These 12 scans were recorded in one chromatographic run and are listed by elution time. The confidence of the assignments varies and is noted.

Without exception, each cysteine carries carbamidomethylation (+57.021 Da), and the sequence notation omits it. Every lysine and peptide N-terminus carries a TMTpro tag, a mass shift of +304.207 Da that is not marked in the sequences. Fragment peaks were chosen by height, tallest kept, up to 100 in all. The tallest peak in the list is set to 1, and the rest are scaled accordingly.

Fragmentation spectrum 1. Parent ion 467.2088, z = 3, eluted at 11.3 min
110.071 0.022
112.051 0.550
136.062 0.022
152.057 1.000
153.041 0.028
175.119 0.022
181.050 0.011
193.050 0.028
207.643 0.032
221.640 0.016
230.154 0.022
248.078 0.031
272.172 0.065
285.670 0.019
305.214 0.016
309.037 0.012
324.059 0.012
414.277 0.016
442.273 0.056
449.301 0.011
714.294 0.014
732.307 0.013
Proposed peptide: HQSCGSS(ph)PR
How sure: low, 40%
Also possible: HQSCGS(ph)SPR (very low, 10%); HQS(ph)CGSSPR (very low, 10%); another sequence or form (low, 40%)
What each peak is under the best match: imm. H (110.071) | y1 (175.119) | b1 2+ (221.640) | y2 (272.172) | b2 2+ (285.670) | whole tag (305.214) | a1 (414.277) | b1 (442.273) | y7-H3PO4 (732.307)

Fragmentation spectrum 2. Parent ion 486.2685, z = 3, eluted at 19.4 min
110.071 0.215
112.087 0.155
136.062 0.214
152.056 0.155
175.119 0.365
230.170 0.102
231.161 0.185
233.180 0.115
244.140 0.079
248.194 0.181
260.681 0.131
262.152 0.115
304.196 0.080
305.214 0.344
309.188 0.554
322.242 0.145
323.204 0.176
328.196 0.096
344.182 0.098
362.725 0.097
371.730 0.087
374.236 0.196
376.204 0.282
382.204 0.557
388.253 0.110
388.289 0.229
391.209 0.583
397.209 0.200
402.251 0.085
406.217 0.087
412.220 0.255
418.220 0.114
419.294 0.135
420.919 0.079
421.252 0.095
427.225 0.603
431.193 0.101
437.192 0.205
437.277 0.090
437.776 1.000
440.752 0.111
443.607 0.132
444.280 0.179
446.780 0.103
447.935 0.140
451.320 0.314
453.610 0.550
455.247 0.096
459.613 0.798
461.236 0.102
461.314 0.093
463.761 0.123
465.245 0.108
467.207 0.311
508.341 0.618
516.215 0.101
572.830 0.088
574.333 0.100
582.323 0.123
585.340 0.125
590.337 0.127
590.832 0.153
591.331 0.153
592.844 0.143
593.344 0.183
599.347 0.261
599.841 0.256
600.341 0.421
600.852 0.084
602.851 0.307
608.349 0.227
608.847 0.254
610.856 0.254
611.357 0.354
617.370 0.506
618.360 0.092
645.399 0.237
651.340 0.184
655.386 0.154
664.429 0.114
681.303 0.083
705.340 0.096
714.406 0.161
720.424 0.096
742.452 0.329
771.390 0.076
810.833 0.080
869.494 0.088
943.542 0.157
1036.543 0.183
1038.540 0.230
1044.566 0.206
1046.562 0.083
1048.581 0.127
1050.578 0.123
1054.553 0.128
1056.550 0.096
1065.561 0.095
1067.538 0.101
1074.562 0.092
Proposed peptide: RSS(ph)PHGK
How sure: fairly high, 90%
Also possible: RS(ph)SPHGK (very low, 10%)
Chemical formula: C47[13C]14H104N15[15N]4O19P | Monoisotopic mass: 1455.7845 Da
What each peak is under the best match: imm. H (110.071) | imm. R-NH3 (112.087) | b1 2+ (231.161) | whole tag (305.214) | b3-H3PO4 2+ (309.188) | y3 2+ (323.204) | y4 2+ (371.730) | y1 (451.320) | p-H3PO4 3+ (453.610) | b1 (461.314) | y2 (508.341) | b3-H3PO4 (617.370) | y3 (645.399) | y4 (742.452)

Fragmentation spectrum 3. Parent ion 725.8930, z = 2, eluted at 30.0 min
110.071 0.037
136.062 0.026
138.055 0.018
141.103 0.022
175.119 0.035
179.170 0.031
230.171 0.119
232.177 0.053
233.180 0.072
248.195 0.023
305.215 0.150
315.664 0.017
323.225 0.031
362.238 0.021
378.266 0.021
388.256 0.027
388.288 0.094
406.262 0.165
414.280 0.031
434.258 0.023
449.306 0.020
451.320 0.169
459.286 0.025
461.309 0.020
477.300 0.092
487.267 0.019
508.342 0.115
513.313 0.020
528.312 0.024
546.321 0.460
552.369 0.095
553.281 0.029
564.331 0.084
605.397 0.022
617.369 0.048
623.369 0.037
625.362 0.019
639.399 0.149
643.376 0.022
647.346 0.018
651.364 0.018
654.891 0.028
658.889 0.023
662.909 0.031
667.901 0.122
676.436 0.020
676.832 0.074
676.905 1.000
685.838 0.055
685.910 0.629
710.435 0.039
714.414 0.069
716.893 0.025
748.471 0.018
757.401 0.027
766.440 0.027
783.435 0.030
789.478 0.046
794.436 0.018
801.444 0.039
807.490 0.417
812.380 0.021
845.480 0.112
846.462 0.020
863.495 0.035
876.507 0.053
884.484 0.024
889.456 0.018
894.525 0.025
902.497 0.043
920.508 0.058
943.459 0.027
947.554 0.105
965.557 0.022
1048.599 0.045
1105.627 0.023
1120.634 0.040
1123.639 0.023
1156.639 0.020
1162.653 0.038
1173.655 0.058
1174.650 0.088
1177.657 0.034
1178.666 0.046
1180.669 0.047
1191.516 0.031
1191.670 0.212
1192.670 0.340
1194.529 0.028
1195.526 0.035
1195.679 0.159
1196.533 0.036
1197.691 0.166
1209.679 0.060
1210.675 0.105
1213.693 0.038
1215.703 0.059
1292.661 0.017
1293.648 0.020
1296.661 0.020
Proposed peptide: TAS(ph)PASTK
How sure: high, 99%
Chemical formula: C47[13C]14H106N11[15N]4O22P | Monoisotopic mass: 1449.7726 Da
What each peak is: whole tag (305.215) | a1 (378.266) | b1 (406.262) | a2 (449.306) | y1 (451.320) | b2-H2O (459.286) | b2 (477.300) | b3-H3PO4 (546.321) | y2 (552.369) | y3 (639.399) | b4-H3PO4 (643.376) | p-H3PO4 2+ (676.905) | y4 (710.435) | b5-H3PO4 (714.414) | p-H2O 2+ (716.893) | y5-H2O (789.478) | b6-H3PO4 (801.444) | y5 (807.490) | b5 (812.380) | y6-H3PO4 (876.507) | b7-H3PO4 (902.497) | y7-H3PO4 (947.554)

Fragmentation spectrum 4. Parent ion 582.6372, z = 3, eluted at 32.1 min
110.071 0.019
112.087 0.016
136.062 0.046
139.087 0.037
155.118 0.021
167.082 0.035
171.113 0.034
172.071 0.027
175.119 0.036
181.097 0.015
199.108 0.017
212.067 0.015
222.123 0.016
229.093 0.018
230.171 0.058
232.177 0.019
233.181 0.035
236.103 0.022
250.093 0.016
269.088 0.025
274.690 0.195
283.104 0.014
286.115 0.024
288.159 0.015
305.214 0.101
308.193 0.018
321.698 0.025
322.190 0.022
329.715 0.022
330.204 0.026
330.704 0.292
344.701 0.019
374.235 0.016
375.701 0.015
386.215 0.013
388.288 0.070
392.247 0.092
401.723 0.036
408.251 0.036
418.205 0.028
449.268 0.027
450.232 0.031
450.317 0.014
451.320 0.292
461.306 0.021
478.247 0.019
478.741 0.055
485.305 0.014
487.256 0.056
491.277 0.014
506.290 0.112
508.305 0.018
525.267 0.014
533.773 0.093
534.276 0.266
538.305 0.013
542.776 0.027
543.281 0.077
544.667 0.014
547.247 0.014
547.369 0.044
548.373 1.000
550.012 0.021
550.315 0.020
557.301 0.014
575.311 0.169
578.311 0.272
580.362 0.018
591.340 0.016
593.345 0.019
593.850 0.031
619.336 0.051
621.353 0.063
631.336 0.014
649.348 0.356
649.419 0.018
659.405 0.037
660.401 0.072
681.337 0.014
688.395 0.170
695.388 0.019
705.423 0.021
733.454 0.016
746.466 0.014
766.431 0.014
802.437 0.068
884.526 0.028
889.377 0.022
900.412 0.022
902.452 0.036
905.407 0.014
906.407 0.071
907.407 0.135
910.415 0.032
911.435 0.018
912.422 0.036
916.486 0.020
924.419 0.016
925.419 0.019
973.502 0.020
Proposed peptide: SGEAPSS(ph)PTPK
How sure: fairly high, 90%
Also possible: SGEAPS(ph)SPTPK (very low, 5%)
Chemical formula: C60[13C]14H123N14[15N]4O27P | Monoisotopic mass: 1744.8894 Da
What each peak is under the best match: int. PT-CO (171.113) | int. PT-H2O (181.097) | int. PT (199.108) | y2 2+ (274.690) | whole tag (305.214) | b1 (392.247) | y5-H3PO4 2+ (408.251) | b2 (449.268) | y1 (451.320) | y2 (548.373) | a3 (550.315) | b3 (578.311) | a4 (621.353) | b4-H2O (631.336) | b4 (649.348) | y3 (649.419) | y4 (746.466) | b7-H3PO4 (902.452)

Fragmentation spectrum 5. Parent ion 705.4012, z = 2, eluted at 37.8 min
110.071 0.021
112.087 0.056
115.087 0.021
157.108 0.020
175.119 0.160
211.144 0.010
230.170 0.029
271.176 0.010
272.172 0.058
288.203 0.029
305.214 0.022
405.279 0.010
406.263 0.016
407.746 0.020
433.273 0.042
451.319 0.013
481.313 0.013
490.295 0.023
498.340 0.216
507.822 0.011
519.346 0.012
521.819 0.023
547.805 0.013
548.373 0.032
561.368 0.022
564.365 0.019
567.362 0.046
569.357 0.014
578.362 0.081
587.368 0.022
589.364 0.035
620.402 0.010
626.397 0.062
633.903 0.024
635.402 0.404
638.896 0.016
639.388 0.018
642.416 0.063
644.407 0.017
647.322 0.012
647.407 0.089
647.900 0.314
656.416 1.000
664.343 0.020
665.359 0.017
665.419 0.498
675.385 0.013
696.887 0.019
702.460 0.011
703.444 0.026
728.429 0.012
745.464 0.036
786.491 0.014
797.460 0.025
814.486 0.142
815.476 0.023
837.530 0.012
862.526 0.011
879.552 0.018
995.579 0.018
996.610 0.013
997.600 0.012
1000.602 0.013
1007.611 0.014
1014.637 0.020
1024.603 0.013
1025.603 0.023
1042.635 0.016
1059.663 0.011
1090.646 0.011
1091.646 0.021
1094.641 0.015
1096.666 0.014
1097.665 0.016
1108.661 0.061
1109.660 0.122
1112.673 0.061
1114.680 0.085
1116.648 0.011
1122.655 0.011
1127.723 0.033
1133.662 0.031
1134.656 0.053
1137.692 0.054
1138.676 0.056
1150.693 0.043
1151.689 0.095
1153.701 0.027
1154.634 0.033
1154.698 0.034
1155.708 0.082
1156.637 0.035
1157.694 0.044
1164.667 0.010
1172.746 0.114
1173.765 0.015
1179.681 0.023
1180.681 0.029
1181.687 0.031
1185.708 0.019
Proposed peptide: QGVRS(ph)PLLR
How sure: high, 99%
Chemical formula: C52[13C]7H106N17[15N]2O18P | Monoisotopic mass: 1408.7876 Da
What each peak is: imm. R-NH3 (112.087) | y1-H2O (157.108) | y1 (175.119) | y2-NH3 (271.176) | y2 (288.203) | whole tag (305.214) | a1 (405.279) | b5-H3PO4 2+ (407.746) | b1 (433.273) | y4-NH3 (481.313) | b2 (490.295) | y4 (498.340) | a3 (561.368) | y5-H3PO4 (567.362) | b8-H3PO4 2+ (569.357) | b3 (589.364) | y5-H2O (647.322) | p-H3PO4 2+ (656.416) | p-NH3 2+ (696.887) | b4 (745.464) | b5-H3PO4 (814.486) | y8-H3PO4 (879.552)

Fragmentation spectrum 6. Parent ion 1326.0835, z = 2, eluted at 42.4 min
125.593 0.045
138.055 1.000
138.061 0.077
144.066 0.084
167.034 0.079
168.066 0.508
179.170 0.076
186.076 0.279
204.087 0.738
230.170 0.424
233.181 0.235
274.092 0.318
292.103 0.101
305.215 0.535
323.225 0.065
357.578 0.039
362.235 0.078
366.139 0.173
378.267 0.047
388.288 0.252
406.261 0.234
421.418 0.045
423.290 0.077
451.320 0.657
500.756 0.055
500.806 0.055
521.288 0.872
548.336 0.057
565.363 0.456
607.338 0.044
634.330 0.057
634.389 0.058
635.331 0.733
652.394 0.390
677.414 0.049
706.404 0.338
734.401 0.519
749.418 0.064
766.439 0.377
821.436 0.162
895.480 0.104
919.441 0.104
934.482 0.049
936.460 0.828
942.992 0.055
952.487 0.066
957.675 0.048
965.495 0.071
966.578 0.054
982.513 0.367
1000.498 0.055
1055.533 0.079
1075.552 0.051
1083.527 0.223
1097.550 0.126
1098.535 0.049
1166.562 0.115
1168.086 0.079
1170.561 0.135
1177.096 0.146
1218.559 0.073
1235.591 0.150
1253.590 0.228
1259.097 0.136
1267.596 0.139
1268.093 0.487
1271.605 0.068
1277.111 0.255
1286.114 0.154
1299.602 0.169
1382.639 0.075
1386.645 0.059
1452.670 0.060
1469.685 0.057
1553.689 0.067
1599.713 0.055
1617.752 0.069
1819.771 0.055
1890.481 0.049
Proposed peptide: TDNVSDFSESS(ph)DSENSNK as its M+1 isotope
How sure: fairly high, 90%
Also possible: TDNVSDFSES(ph)SDSENSNK as its M+1 isotope (very low, 5%)
Chemical formula: C92[13C]14H167N24[15N]4O48P | Monoisotopic mass: 2649.1576 Da
What each peak is under the best match: whole tag (305.215) | a1 (378.267) | b1 (406.261) | y1 (451.320) | b2 (521.288) | y2-NH3 (548.336) | y2 (565.363) | a3 (607.338) | y3-H2O (634.389) | b3 (635.331) | y3 (652.394) | a4 (706.404) | b4 (734.401) | y4-NH3 (749.418) | y4 (766.439) | b5 (821.436) | y5 (895.480) | b6-NH3 (919.441) | b6 (936.460) | y6-NH3 (965.495) | y6 (982.513) | a7 (1055.533) | b7 (1083.527) | y8-H3PO4 (1166.562) | b8 (1170.561) | y9-H3PO4 (1253.590) | a9 (1271.605) | b9 (1299.602) | y10-H3PO4 (1382.639) | b10 (1386.645)

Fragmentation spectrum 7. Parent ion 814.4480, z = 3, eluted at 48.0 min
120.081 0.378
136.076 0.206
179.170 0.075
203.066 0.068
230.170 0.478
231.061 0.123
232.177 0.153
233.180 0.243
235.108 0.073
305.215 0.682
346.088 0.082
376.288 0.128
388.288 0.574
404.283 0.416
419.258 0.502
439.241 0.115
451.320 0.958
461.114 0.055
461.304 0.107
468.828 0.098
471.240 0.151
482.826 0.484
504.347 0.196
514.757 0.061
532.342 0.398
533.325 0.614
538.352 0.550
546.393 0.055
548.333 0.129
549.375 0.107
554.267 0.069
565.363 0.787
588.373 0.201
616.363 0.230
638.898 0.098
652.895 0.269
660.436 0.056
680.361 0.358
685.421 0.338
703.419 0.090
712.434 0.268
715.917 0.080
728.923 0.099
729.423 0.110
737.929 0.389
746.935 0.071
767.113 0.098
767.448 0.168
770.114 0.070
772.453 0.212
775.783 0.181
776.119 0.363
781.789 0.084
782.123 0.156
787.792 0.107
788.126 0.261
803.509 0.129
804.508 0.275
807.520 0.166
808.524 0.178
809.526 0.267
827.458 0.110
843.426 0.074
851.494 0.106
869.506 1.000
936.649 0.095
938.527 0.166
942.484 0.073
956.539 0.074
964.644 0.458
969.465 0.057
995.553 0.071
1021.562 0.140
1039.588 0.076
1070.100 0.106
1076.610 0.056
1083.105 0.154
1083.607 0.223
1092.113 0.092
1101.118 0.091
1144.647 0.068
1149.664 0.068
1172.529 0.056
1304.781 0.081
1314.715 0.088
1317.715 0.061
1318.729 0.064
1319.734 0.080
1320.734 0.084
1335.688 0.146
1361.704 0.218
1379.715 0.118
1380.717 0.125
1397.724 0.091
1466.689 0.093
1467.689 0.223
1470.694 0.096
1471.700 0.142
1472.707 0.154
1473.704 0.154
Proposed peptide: NIKPNETS(ph)PSFSK
How sure: fairly high, 95%
Chemical formula: C87[13C]21H177N20[15N]6O34P | Monoisotopic mass: 2440.3185 Da
What each peak is: imm. F (120.081) | whole tag (305.215) | b1 (419.258) | y1 (451.320) | b3 2+ (482.826) | a2 (504.347) | b2 (532.342) | y2 (538.352) | b5 2+ (588.373) | b6 2+ (652.895) | y3 (685.421) | b7 2+ (703.419) | b8-H3PO4 2+ (737.929) | y4 (772.453) | p-H3PO4 3+ (781.789) | p-H3PO4 3+ isotope (782.123) | y5-H2O (851.494) | y5 (869.506) | a3 (936.649) | y6-H3PO4 (938.527) | b3 (964.644) | b6 (1304.781) | y10-H3PO4 (1379.715) | y10-H3PO4 isotope (1380.717)

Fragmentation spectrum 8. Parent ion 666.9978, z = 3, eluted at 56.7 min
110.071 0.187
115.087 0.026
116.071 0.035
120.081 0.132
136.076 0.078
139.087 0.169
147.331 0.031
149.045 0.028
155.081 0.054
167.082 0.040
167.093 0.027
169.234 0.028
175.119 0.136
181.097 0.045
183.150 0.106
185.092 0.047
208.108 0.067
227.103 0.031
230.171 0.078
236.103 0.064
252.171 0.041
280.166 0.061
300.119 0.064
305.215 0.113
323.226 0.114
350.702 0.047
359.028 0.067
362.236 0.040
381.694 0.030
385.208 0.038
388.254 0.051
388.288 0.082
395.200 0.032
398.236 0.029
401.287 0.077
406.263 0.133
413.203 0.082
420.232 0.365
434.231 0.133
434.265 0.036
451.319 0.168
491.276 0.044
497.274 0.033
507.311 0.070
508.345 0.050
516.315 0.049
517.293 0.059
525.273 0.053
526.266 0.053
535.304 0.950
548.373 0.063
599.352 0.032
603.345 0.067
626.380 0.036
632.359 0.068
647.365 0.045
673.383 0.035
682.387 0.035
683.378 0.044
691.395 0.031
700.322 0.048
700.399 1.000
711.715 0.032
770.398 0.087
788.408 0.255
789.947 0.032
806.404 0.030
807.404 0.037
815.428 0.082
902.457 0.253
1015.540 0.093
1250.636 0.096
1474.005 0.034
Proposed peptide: TEPSS(ph)PLSDPSDIIR as its M+1 isotope
How sure: medium, 75%
Also possible: TEPS(ph)SPLSDPSDIIR as its M+1 isotope (very low, 25%)
What each peak is under the best match: int. PS-H2O (167.082) | y1 (175.119) | int. PS (185.092) | int. EP (227.103) | int. SDP (300.119) | whole tag (305.215) | y6 2+ (350.702) | y3 (401.287) | b1 (406.263) | int. PLSD (413.203) | a2 (507.311) | y4 (516.315) | b2-H2O (517.293) | b2 (535.304) | y5 (603.345) | b3 (632.359) | y6-H2O (682.387) | y6-NH3 (683.378) | y6 (700.399) | b5-H3PO4 (788.408) | y7 (815.428) | y8 (902.457) | y9 (1015.540)

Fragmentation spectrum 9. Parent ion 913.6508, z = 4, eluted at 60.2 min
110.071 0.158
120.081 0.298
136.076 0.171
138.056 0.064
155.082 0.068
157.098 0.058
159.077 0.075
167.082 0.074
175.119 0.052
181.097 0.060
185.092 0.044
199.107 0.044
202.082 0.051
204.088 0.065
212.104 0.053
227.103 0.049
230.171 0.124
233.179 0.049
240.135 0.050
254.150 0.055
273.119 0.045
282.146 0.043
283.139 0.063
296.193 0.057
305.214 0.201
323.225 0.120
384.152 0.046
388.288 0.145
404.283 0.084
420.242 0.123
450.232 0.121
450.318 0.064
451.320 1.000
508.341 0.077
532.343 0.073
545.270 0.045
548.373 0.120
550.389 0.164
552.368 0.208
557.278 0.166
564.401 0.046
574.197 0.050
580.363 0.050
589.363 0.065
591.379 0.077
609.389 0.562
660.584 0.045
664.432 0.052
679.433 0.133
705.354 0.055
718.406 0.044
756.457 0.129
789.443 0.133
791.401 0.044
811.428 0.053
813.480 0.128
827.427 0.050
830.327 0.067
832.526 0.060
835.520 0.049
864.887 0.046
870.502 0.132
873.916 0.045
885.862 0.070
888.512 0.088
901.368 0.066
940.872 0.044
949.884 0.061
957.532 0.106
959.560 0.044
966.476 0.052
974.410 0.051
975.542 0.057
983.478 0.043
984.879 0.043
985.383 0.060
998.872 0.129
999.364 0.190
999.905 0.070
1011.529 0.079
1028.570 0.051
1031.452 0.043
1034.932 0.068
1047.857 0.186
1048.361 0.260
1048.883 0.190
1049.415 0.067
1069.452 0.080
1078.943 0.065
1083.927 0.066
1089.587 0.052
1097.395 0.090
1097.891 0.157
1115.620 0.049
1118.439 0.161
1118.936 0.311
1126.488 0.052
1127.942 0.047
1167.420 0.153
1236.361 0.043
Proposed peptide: DS(ph)QDAS(ph)AEQSDHDDEVASLASASGGFGTK as its M+1 isotope
How sure: medium, 70%
Also possible: DS(ph)QDASAEQS(ph)DHDDEVASLASASGGFGTK as its M+1 isotope (very low, 25%)
What each peak is under the best match: imm. H (110.071) | imm. F (120.081) | int. SGG (202.082) | int. ASGG (273.119) | y3-H2O 2+ (296.193) | whole tag (305.214) | b1 (420.242) | y1 (451.320) | y2 (552.368) | y3-H2O (591.379) | y3 (609.389) | y4 (756.457) | y5 (813.480) | b4 (830.327) | y6 (870.502) | b5 (901.368) | y7 (957.532) | b15-H3PO4 2+ (998.872) | b15-H3PO4 2+ isotope (999.364) | y8 (1028.570) | b15 2+ (1047.857) | b15 2+ isotope (1048.361) | b17-H3PO4 2+ (1083.927) | b16 2+ (1097.395) | b16 2+ isotope (1097.891) | b18-H2O 2+ (1167.420)

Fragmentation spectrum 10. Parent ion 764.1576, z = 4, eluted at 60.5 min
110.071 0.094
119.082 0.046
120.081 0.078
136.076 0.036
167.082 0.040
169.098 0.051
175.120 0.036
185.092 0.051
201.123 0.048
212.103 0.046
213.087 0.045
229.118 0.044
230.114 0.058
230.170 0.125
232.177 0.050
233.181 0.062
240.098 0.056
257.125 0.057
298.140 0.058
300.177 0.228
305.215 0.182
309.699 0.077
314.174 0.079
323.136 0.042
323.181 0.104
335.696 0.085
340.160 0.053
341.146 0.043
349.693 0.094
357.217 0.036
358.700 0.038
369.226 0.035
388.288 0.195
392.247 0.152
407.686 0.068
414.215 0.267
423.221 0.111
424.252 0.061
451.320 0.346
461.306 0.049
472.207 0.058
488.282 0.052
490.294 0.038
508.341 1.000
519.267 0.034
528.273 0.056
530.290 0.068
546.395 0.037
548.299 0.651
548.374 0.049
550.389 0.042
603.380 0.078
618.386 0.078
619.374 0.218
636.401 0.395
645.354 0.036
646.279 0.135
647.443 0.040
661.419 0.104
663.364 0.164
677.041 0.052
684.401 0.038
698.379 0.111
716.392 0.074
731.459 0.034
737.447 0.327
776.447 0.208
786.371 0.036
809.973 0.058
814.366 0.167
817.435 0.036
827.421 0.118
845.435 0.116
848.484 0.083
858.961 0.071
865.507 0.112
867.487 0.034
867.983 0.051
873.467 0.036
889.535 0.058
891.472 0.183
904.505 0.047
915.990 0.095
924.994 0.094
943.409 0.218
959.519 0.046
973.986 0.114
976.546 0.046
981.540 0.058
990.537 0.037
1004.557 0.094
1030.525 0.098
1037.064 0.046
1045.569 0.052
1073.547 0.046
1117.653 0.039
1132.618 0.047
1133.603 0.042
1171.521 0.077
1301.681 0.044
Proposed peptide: SSS(ph)PAELDLKDDLQQTQGK as its M+1 isotope
How sure: medium, 70%
Also possible: SS(ph)SPAELDLKDDLQQTQGK as its M+1 isotope (very low, 25%)
What each peak is under the best match: int. PA (169.098) | int. LD-CO (201.123) | int. QT-H2O (212.103) | int. LD (229.118) | int. QT (230.114) | int. QQ (257.125) | int. PAE (298.140) | whole tag (305.215) | y4 2+ (369.226) | b1 (392.247) | y5-H2O 2+ (424.252) | y1 (451.320) | int. DDLQ (472.207) | y6-H2O 2+ (488.282) | y2 (508.341) | int. LK (546.395) | b3-H3PO4 (548.299) | y3-H2O (618.386) | y3-NH3 (619.374) | y3 (636.401) | b4-H3PO4 (645.354) | b3 (646.279) | int. DLK (661.419) | int. KDD (663.364) | b5-H3PO4 (716.392) | y4 (737.447) | int. DLKD (776.447) | a5 (786.371) | b10-H3PO4 2+ (809.973) | b5 (814.366) | b6-H3PO4 (845.435) | y5-NH3 (848.484) | b10 2+ (858.961) | y5 (865.507) | b11-H3PO4 2+ (867.487) | b11-H3PO4 2+ isotope (867.983) | b12-H3PO4 2+ (924.994) | b6 (943.409) | b12 2+ (973.986) | y6-NH3 (976.546) | b13-H3PO4 2+ (981.540) | b13 2+ (1030.525) | b14-H3PO4 2+ (1045.569) | b8-H3PO4 (1073.547) | b8 (1171.521)

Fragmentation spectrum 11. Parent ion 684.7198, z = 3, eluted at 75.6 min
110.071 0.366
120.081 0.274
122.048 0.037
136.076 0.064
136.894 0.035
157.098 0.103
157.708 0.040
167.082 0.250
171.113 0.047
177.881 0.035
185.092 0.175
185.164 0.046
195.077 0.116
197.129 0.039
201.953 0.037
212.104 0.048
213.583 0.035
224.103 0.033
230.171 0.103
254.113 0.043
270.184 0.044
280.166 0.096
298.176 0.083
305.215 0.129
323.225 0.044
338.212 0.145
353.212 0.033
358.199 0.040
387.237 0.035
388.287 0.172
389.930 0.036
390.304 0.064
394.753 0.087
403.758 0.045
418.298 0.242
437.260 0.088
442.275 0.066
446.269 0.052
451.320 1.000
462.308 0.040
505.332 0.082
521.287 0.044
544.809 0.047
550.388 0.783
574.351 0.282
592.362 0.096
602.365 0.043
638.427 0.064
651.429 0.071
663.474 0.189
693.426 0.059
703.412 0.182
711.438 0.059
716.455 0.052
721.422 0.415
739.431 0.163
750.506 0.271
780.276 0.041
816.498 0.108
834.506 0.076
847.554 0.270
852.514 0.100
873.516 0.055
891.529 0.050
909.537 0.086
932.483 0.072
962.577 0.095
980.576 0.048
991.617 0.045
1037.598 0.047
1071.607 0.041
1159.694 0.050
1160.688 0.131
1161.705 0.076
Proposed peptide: LSSFIGAGS(ph)PSLVK as its M+1 isotope
How sure: high, 99%
Chemical formula: C78[13C]14H154N17[15N]4O28P | Monoisotopic mass: 2050.1361 Da
What each peak is: imm. F (120.081) | int. PS-CO (157.098) | int. PS-H2O (167.082) | int. IG (171.113) | int. PS (185.092) | int. PSL-H2O (280.166) | int. PSL (298.176) | whole tag (305.215) | a1 (390.304) | b1 (418.298) | y1 (451.320) | b2 (505.332) | y2 (550.388) | b3-H2O (574.351) | b3 (592.362) | y3 (663.474) | a4 (711.438) | b4-H2O (721.422) | b4 (739.431) | y4 (750.506) | b5-H2O (834.506) | y5 (847.554) | b5 (852.514) | b6-H2O (891.529) | b6 (909.537) | b7 (980.576) | b8 (1037.598)

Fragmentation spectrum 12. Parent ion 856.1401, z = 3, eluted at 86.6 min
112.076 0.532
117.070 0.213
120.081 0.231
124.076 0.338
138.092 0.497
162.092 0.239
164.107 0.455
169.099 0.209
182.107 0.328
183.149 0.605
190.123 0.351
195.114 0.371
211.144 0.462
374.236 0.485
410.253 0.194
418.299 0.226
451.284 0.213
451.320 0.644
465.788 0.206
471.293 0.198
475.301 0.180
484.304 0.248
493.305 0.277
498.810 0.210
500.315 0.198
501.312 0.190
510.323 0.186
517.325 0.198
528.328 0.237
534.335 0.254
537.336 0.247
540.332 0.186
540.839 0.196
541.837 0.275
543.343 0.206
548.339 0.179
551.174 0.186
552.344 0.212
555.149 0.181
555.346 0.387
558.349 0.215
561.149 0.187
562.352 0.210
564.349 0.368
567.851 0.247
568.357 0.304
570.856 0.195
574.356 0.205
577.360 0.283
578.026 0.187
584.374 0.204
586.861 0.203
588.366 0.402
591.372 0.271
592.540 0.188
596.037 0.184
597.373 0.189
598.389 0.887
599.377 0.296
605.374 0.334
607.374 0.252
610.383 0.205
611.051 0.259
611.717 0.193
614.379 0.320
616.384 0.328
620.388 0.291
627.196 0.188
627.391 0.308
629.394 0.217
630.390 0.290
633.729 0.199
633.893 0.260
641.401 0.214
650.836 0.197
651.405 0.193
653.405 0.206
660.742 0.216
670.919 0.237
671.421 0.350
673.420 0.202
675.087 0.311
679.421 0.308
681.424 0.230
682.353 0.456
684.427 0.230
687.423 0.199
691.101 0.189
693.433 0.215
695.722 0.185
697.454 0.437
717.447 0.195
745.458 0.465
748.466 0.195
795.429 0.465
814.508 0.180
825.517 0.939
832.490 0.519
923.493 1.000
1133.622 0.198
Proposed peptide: S(ph)PLLQPIIEGETASFFK as its M+1 isotope
How sure: high, 99%
Chemical formula: C104[13C]14H188N21[15N]4O35P | Monoisotopic mass: 2564.3788 Da
What each peak is: imm. F (120.081) | y1 (451.320) | b2-H3PO4 (471.293) | b3-H3PO4 (584.374) | y2 (598.389) | b3 (682.353) | b4-H3PO4 (697.454) | y3 (745.458) | b4 (795.429) | b5-H3PO4 (825.517) | y4 (832.490) | b5 (923.493) | b7 (1133.622)

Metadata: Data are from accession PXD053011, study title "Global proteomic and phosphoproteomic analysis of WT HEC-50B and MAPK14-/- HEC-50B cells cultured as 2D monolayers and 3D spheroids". The specimen is from Homo sapiens. Sample details: strain: HEC-50B; material: cells; time: 12 days culture; extract: phosphopeptides (Fe-NTA enrichment); mixed conditions: wild type and MAPK14 knockout, 2D monolayer and 3D spheroid; fraction: 4. Protease for the digest: trypsin. The fragmentation method was HCD, and the measurements were made on Orbitrap Exploris 480.